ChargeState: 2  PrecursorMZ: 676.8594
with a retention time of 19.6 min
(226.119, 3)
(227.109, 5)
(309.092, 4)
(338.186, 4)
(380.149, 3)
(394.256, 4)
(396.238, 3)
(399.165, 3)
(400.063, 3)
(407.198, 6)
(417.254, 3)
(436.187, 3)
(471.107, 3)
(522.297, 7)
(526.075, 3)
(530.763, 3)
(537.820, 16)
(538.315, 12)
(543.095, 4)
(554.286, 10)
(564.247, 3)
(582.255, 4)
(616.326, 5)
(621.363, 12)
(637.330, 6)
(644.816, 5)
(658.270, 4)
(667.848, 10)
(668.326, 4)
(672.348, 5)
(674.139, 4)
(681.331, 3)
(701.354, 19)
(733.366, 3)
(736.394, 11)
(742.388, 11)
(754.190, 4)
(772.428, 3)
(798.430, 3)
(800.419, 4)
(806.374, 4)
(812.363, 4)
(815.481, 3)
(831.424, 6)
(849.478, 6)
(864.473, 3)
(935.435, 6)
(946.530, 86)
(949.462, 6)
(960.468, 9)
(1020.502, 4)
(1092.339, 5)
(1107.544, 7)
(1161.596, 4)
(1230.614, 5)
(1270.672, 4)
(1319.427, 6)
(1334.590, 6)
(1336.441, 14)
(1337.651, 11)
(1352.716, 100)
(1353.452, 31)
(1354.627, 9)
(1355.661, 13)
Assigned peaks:
y4 522.297
y5 +V 621.363
y6 +D 736.394
y7 +I 849.478
y8 +P 946.530
y9^2 +K 537.820
b3 +YDK 407.198
b7 831.424
b8 +E 960.468
b9 +F 1107.544
b9^2 554.286
precursor-H2O^2 667.848
precursor 1352.716
int(PIDVEF) 701.354
Best hit: YDKPIDVEFVK
Conf.: 0.99
Chemical formula: C64H97N13O19
Calculated monoisotopic mass: 1351.7024 Da
Error: +1.4 ppm
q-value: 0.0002
From protein: glycine--tRNA ligase (PBANKA_1022800, A0A509AR90)
Protein positions: 558-568
Protein's organism: Plasmodium berghei
Residues whose order the peaks leave open: Y1-D2, V10-K11

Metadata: The peptides result from digestion with trypsin. Instrument | timsTOF Pro.